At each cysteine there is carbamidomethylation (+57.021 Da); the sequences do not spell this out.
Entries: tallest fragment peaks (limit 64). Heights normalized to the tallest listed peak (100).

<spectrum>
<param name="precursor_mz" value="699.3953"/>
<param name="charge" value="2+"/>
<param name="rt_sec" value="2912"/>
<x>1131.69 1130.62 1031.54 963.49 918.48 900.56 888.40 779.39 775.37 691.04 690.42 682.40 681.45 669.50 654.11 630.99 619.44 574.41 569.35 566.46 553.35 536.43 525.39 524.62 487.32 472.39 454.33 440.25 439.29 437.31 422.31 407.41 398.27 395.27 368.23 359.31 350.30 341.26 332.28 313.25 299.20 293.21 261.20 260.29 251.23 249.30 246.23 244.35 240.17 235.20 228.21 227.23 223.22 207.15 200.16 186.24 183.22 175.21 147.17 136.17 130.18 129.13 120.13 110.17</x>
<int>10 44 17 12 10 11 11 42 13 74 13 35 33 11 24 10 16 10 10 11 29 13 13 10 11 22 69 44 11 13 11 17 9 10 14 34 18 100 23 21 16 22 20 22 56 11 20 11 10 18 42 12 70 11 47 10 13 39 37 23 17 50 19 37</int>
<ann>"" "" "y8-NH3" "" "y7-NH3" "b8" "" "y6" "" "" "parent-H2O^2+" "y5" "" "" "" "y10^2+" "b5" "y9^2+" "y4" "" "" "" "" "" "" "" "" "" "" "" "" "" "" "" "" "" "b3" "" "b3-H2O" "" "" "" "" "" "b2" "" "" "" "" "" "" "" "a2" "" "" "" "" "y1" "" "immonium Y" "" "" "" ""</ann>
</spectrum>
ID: HIVIRPLAYCR
Certainty: 99%
Alternatives: n/a
Modifications: only the fixed ones; Elemental formula: C63H104N20O14S; Theoretical neutral mass: 1396.7762 Da; Mass error: -0.1 ppm; Intensity explained: 26%

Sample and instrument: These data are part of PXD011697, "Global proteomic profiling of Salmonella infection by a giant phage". Sample source (organism): Salmonella phage SPN3US. Experimental condition: material: cells; medium: M9CA medium with glucose. Cleavage enzyme: trypsin. Measurements were performed with Orbitrap Fusion Lumos as the instrument. Fragment masses are of low resolution, good to about 0.5 m/z.